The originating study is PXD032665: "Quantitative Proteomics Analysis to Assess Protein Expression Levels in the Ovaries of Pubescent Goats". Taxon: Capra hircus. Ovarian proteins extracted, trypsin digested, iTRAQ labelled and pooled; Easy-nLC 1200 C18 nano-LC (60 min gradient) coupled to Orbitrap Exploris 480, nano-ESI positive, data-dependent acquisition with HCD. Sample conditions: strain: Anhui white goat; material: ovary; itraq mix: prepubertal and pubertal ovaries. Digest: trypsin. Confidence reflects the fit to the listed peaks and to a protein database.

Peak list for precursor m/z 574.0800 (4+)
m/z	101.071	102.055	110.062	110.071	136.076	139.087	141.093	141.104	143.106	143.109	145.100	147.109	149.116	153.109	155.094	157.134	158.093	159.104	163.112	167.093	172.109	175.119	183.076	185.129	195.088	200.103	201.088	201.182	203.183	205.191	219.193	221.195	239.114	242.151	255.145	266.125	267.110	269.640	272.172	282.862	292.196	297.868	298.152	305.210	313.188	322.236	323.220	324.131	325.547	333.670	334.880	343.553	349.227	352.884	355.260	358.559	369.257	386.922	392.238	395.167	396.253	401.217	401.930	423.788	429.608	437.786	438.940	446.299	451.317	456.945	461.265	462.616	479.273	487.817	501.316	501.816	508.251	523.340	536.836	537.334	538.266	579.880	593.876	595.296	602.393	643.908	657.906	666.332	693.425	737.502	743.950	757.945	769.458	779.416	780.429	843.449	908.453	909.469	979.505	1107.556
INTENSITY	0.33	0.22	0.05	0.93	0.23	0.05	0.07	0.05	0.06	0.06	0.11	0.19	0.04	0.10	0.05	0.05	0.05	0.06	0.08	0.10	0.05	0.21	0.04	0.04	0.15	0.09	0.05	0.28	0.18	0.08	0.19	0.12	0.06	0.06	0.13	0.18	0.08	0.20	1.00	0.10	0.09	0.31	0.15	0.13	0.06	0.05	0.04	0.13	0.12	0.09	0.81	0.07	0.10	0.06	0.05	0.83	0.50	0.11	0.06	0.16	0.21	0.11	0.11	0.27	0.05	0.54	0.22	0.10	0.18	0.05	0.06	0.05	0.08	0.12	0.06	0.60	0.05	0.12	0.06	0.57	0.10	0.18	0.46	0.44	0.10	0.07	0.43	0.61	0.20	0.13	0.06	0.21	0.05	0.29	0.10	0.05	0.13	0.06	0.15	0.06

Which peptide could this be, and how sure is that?
(+304.21)-K(+304.21)HQALQAEIAGHEPR (0.99)

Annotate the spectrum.
y1 (175.12); y2 (272.17); y3 (401.22); y4 (538.27); y4^2 (269.64); y5 (595.30); y5^2 (298.15); y6 (666.33); y6^2 (333.67); y7 (779.42); y8 (908.45); y9 (979.51); y10 (1107.56); b1 (737.50); b1^2 (369.26); b2^2 (437.79); b2^3 (292.20); b3^2 (501.82); b3^3 (334.88); b4^2 (537.33); b4^3 (358.56); b5^2 (593.88); b5^3 (396.25); b6^2 (657.91); b6^3 (438.94); b7^2 (693.43); b7^3 (462.62); b8^2 (757.95); y1-NH3 (158.09); y2-NH3 (255.15); int AL-CO (157.13); int GH-CO (167.09); int QA-CO (172.11); int AE-H2O (183.08); int AL (185.13); int GH (195.09); int QA (200.10); int AE (201.09); int LQ (242.15); int HQ (266.13); int QAL (313.19); int GHE (324.13); int AGHE (395.17); imm. Q (101.07); imm. E (102.06); imm. H (110.07); tag ion (305.21)

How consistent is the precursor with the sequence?
The deviation from the calculated m/z of 574.0801 is -0.1 ppm.

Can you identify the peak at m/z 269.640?
The signal at m/z 269.640 corresponds to y4^2, namely the last 4 residues (HEPR), charge 2+.

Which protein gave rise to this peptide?
Spectrin alpha chain, non-erythrocytic 1 (A0A8C2SGB4), residues 825 to 839 (not unique: other genes encoding it, 4).

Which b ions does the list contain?
b1, b2, b3, b4, b5, b6, b7 and b8.